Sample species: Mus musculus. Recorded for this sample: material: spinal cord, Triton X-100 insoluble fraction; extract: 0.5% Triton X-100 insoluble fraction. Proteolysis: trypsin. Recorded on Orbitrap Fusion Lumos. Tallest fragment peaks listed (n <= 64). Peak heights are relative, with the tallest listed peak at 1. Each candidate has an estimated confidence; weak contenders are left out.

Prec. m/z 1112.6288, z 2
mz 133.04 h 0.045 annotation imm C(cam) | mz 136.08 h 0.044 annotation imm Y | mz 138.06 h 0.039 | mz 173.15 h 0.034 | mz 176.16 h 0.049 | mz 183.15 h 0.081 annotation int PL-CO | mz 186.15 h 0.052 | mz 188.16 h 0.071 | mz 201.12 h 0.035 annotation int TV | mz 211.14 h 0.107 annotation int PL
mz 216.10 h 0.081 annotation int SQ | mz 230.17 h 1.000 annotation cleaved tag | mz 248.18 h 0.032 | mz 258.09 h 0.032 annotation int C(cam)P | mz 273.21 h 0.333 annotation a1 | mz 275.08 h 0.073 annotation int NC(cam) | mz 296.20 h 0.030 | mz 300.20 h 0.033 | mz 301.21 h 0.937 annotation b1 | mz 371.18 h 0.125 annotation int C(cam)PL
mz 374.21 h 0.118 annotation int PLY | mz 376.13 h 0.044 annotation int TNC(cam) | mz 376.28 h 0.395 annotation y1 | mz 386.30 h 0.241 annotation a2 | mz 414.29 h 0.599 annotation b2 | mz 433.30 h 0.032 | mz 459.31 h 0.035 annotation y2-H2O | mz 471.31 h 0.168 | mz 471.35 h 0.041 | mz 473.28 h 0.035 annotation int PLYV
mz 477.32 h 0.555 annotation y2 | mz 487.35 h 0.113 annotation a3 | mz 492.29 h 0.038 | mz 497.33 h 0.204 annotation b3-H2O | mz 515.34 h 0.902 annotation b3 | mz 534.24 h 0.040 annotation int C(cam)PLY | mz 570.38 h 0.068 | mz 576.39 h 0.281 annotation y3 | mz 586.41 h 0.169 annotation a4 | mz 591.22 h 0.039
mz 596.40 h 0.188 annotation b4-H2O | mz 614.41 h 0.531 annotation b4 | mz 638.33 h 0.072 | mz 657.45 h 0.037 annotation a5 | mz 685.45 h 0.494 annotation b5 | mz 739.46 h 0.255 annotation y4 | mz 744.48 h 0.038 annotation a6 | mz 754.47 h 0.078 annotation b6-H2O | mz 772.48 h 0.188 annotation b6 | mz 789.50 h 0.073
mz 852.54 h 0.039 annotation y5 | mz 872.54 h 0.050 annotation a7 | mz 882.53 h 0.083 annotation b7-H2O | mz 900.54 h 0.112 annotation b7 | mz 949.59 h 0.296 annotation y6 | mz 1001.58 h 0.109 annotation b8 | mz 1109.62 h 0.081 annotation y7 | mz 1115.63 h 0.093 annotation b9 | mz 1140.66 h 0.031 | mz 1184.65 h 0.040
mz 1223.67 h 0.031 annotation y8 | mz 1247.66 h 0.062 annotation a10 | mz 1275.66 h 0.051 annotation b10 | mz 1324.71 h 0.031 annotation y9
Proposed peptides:
1) (tmt)-AITVASQTNC(cam)PLYVTK(tmt) (confident)
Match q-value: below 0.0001
Stretches of unproven order: none